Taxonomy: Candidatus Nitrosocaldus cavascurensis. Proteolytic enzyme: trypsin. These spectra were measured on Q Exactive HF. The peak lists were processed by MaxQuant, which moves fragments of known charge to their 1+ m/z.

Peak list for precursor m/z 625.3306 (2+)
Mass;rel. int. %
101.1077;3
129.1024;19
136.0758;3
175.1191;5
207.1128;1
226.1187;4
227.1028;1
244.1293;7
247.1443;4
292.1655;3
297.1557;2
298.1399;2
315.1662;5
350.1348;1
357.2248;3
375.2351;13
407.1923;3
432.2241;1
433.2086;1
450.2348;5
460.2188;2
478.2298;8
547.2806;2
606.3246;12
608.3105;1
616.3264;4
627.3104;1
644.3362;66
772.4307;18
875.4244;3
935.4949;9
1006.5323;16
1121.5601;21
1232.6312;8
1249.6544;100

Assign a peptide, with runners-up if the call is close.
KDAYKPGDSIR (confidence 99%)

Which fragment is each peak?
* 101.1077 = a1
* 136.0758 = immonium Y
* 175.1191 = y1
* 226.1187 = b2-H2O
* 227.1028 = b2-NH3
* 244.1293 = b2
* 292.1655 = int. YK
* 297.1557 = b3-H2O
* 298.1399 = b3-NH3
* 315.1662 = b3
* 350.1348 = int. DAY
* 357.2248 = y3-H2O
* 375.2351 = y3
* 450.2348 = a4
* 460.2188 = b4-H2O
* 478.2298 = b4
* 547.2806 = y5
* 606.3246 = b5
* 616.3264 = prec-H2O^2+
* 627.3104 = y6-NH3
* 644.3362 = y6
* 772.4307 = y7
* 875.4244 = b8
* 935.4949 = y8
* 1006.5323 = y9
* 1121.5601 = y10
* 1249.6544 = prec

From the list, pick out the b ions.
b2, b3, b4, b5 and b8.

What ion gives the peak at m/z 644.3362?
It is y6 at m/z 644.3362: the last 6 residues (PGDSIR), charge 1+.

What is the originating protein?
Putative Surface associated S-layer protein (NCAV_0187, A0A2K5AP30), residues 1009 to 1019.

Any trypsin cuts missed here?
1, namely after K1.